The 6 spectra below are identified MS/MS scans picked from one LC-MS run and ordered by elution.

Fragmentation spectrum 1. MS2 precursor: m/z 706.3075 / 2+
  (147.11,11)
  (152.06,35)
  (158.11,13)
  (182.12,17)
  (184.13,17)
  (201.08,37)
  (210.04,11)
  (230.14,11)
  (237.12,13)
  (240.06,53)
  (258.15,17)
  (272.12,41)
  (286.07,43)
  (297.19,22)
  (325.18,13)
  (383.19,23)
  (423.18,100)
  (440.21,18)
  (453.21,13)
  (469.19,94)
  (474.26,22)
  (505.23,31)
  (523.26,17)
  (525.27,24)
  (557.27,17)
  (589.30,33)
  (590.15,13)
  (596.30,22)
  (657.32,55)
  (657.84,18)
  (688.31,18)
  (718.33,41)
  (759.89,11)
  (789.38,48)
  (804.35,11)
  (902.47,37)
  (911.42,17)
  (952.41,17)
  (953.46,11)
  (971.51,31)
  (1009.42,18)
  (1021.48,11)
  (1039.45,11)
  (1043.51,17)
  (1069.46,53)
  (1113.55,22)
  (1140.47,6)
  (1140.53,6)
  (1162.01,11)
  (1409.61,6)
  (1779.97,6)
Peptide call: AEAAS(+79.97)LAEDAQQK (confidence 0.99)
Elemental formula: C54H91N16O26P; Observed mass: 1410.600 Da
Peak labels: 147.11 [y1+], 201.08 [b2+], 258.15 [y2-NH3+], 272.12 [b3+], 474.26 [y4+], 525.27 [b6-H3PO4+], 557.27 [y11-H3PO4++], 589.30 [y5+], 596.30 [b7-H3PO4+], 657.32 [prec-H3PO4++], 718.33 [y6+], 789.38 [y7+], 902.47 [y8+], 911.42 [b10-H3PO4+], 1069.46 [y9+], 1113.55 [y11-H3PO4+]

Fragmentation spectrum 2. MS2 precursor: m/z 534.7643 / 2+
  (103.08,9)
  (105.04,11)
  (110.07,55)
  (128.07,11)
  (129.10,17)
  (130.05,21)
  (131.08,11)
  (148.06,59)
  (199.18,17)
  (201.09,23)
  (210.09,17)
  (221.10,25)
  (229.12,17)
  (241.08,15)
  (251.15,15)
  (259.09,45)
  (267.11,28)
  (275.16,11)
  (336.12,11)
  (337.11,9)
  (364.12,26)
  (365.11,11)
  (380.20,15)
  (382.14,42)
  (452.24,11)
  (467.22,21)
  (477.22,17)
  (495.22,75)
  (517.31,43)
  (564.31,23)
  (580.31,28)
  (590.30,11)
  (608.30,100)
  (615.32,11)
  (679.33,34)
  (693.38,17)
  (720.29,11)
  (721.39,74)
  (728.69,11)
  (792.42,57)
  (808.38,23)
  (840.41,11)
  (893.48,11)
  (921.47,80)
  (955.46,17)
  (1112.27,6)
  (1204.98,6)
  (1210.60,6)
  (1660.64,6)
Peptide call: IDEHLLAEE (confidence 0.99)
Elemental formula: C46H73N11O18; Observed mass: 1067.514 Da
Peak labels: 110.07 [Imm-H], 130.05 [y1-H2O+], 148.06 [y1+], 201.09 [internal-AE], 229.12 [b2+], 251.15 [internal-HL], 259.09 [y2-H2O+], 267.11 [internal-EH], 495.22 [b4+], 590.30 [b5-H2O+], 608.30 [b5+], 721.39 [b6+], 792.42 [b7+], 840.41 [y7+], 893.48 [a8+], 921.47 [b8+]

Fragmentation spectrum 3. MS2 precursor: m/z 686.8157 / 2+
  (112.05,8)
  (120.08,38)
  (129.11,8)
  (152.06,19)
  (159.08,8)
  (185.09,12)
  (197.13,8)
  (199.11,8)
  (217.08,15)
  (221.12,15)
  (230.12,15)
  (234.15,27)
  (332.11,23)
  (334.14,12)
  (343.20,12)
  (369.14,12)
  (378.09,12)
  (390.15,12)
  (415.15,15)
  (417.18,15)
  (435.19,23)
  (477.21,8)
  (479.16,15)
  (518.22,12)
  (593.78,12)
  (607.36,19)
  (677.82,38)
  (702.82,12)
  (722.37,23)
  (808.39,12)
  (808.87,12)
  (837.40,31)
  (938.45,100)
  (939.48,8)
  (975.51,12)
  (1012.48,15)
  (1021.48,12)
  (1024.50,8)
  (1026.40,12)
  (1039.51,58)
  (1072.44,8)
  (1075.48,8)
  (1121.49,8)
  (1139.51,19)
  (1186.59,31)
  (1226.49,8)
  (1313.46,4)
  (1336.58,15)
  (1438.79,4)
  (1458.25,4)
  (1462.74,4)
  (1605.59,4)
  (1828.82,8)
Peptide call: ADFTTDDM(+15.99)ILSK (confidence 0.99)
Elemental formula: C58H93N13O23S; Observed mass: 1371.617 Da
Peak labels: 120.08 [Imm-F], 159.08 [a2+], 234.15 [y2+], 332.11 [internal-TDD], 334.14 [b3+], 378.09 [internal-DDM(+15.99)], 417.18 [b4-H2O+], 435.19 [b4+], 518.22 [b5-H2O+], 593.78 [y10++], 607.36 [y5+], 677.82 [prec-H2O++], 722.37 [y6+], 837.40 [y7+], 938.45 [y8+], 1021.48 [y9-H2O+], 1026.40 [b9+], 1039.51 [y9+], 1121.49 [b10-H2O+], 1139.51 [b10+], 1186.59 [y10+]

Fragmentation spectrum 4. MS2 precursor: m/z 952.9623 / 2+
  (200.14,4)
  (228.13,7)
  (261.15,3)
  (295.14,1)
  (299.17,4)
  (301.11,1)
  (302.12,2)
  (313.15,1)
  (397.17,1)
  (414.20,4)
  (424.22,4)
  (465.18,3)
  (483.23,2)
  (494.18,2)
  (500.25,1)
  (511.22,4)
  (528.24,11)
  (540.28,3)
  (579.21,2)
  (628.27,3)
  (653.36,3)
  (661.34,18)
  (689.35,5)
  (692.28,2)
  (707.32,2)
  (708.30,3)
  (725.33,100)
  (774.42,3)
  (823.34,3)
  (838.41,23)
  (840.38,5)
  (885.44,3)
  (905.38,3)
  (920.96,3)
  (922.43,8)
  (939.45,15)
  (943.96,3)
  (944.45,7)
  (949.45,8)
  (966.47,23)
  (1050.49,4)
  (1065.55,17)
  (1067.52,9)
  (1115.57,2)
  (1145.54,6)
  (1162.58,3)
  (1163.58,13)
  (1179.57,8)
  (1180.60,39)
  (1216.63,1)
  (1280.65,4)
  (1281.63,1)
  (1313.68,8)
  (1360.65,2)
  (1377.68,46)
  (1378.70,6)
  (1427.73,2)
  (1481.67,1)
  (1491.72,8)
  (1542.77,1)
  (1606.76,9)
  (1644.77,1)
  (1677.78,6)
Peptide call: NIADNPTNVQLPGM(+15.99)YNK (confidence 0.98)
Elemental formula: C81H129N23O28S; Observed mass: 1903.910 Da
Peak labels: 200.14 [a2+], 228.13 [b2+], 261.15 [y2+], 295.14 [internal-NPT-H2O], 299.17 [b3+], 313.15 [internal-NPT], 397.17 [b4-NH3+], 414.20 [b4+], 424.22 [y3+], 465.18 [internal-PGM(+15.99)Y], 500.25 [a5+], 511.22 [b5-NH3+], 528.24 [b5+], 540.28 [internal-PTNVQ], 628.27 [y5+], 653.36 [internal-PTNVQL], 689.35 [y12++], 708.30 [y6-NH3+], 725.33 [y6+], 774.42 [y7-CH4SO+], 823.34 [b8-NH3+], 838.41 [y7+], 840.38 [b8+], 920.96 [prec-CH4SO++], 922.43 [b9-NH3+], 939.45 [b9+], 943.96 [prec-H2O++], 944.45 [prec-NH3++], 949.45 [y8-NH3+], 966.47 [y8+], 1050.49 [b10-NH3+], 1065.55 [y9+], 1067.52 [b10+], 1162.58 [b11-H2O+], 1163.58 [b11-NH3+], 1179.57 [y10+], 1180.60 [b11+], 1216.63 [y11-CH4SO+], 1280.65 [y11+], 1313.68 [y12-CH4SO+], 1360.65 [y12-NH3+], 1377.68 [y12+], 1427.73 [y13-CH4SO+], 1491.72 [y13+], 1606.76 [y14+], 1644.77 [b15+], 1677.78 [y15+]

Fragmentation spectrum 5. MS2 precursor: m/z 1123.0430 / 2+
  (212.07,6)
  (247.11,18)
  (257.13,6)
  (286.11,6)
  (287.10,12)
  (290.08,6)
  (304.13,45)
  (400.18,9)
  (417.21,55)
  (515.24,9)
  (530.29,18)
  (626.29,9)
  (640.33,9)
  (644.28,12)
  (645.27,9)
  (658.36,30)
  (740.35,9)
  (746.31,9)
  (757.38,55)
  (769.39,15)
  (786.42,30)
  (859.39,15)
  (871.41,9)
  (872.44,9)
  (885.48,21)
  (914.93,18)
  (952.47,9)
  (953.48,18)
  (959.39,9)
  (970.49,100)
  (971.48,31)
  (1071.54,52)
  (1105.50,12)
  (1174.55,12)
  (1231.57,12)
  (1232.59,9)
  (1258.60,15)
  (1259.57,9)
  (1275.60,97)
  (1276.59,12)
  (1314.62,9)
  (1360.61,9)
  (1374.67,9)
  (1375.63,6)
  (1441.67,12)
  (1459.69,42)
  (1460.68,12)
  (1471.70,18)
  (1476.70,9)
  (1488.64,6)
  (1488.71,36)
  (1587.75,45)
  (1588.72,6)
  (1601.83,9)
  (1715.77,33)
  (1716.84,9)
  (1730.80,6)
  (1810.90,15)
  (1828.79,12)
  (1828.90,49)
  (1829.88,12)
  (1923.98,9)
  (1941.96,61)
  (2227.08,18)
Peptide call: DTLGQEINVTC(+57.02)EVQQLLGNN (confidence 0.99)
Elemental formula: C92H153N27O36S; Observed mass: 2244.071 Da
Peak labels: 247.11 [y2+], 286.11 [y3-H2O+], 287.10 [y3-NH3+], 290.08 [internal-C(+57.02)E], 304.13 [y3+], 400.18 [y4-NH3+], 417.21 [y4+], 515.24 [b5+], 530.29 [y5+], 644.28 [b6+], 658.36 [y6+], 740.35 [b7-NH3+], 757.38 [b7+], 769.39 [y7-NH3+], 786.42 [y7+], 871.41 [b8+], 885.48 [y8+], 952.47 [b9-H2O+], 953.48 [b9-NH3+], 970.49 [b9+], 1071.54 [b10+], 1174.55 [y10+], 1231.57 [b11+], 1275.60 [y11+], 1360.61 [b12+], 1374.67 [y12+], 1441.67 [b13-H2O+], 1459.69 [b13+], 1471.70 [y13-NH3+], 1488.71 [y13+], 1587.75 [b14+], 1601.83 [y14+], 1715.77 [b15+], 1828.90 [b16+], 1923.98 [b17-H2O+], 1941.96 [b17+]

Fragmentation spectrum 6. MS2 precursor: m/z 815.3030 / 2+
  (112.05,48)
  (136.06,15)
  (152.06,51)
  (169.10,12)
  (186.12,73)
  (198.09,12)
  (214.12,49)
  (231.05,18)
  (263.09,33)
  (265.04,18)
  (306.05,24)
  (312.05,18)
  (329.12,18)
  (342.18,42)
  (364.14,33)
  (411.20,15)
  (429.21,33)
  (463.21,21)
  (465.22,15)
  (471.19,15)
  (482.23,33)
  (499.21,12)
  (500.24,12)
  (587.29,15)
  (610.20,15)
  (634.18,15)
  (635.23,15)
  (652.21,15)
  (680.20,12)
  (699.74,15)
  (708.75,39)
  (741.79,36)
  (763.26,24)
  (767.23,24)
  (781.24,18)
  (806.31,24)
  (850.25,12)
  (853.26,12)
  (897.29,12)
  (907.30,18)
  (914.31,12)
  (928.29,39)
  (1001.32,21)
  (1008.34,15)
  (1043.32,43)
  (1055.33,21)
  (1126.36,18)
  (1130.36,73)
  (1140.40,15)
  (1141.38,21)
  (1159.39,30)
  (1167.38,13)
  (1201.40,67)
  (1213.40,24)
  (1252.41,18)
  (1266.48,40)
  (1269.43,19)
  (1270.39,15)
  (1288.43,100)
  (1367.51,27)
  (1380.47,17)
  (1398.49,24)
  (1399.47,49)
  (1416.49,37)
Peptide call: NVQSASDGC(+305.07)VTDE (confidence 0.85)
Elemental formula: C60H96N18O31S2; Observed mass: 1628.591 Da
Peak labels: 186.12 [a2+], 214.12 [b2+], 263.09 [y2+], 342.18 [b3+], 364.14 [y3+], 411.20 [b4-H2O+], 429.21 [b4+], 463.21 [y4+], 482.23 [b5-H2O+], 500.24 [b5+], 587.29 [b6+], 680.20 [internal-DGC(+305.07)V], 806.31 [prec-H2O++], 853.26 [y5-H2O+], 928.29 [y6+], 1043.32 [y7+], 1130.36 [y8+], 1167.38 [b9+], 1201.40 [y9+], 1266.48 [b10+], 1288.43 [y10+], 1367.51 [b11+], 1398.49 [y11-H2O+], 1399.47 [y11-NH3+], 1416.49 [y11+]

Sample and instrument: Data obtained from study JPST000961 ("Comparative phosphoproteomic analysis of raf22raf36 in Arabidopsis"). The biological material was derived from Arabidopsis thaliana. The proteins were cleaved with trypsin. Spectrometer: TripleTOF 5600.